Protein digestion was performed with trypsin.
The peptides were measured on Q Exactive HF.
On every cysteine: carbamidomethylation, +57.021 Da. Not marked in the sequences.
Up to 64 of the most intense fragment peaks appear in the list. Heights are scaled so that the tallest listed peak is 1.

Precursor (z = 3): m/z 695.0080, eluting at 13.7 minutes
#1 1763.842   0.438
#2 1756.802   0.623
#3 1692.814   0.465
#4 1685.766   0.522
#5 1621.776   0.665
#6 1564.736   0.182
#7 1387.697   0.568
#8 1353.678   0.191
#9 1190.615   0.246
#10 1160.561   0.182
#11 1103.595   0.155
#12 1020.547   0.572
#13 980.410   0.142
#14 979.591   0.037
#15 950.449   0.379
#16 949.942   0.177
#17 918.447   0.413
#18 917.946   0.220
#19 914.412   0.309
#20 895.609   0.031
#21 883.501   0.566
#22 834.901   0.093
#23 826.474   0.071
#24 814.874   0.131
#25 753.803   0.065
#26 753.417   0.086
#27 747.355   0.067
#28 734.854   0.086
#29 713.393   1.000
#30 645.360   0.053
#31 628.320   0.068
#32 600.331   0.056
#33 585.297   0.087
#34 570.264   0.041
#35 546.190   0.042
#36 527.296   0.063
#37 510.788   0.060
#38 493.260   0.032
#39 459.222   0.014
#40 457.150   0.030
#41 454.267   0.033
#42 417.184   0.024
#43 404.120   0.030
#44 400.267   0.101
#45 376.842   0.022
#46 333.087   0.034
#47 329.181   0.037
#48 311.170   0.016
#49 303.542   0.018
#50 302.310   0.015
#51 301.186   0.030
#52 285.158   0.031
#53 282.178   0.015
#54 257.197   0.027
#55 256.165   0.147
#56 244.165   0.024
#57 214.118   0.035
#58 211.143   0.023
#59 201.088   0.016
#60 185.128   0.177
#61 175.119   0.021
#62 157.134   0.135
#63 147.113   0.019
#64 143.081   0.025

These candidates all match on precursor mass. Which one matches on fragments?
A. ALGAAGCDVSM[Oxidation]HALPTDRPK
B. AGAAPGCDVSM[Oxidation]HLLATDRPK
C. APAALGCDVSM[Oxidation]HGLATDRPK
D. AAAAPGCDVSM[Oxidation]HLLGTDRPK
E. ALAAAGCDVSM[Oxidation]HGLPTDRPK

E
Matches among the b and y ions: 7 for A, 3 for B, 4 for C, 6 for D and 17 for E.

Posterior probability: 99%
Fragment matches:
- y6, 713.393
- y15-CH4SO, 1621.776
- y16, 1756.802
- y9, 1020.547
- y8, 883.501
- y15, 1685.766
- y16-CH4SO, 1692.814
- y17-CH4SO, 1763.842
- y18-CH4SO 2+ isotope, 918.447
- y18 2+ isotope, 950.449
- y17 2+, 914.412
- y11-CH4SO, 1190.615
- y18-CH4SO 2+, 917.946
- y12, 1353.678
- b2, 185.128
- y18 2+, 949.942
- y10-CH4SO, 1103.595
- b3, 256.165
- a2, 157.134
- y14 2+, 814.874
- y3, 400.267
- y13 2+, 734.854
- y7, 826.474
- y9 2+, 510.788
- int. AAA, 214.118
- int. GCD, 333.087
- int. AGCD, 404.120
- int. AA, 143.081
- y2, 244.165
- int. LP, 211.143
- y1, 147.113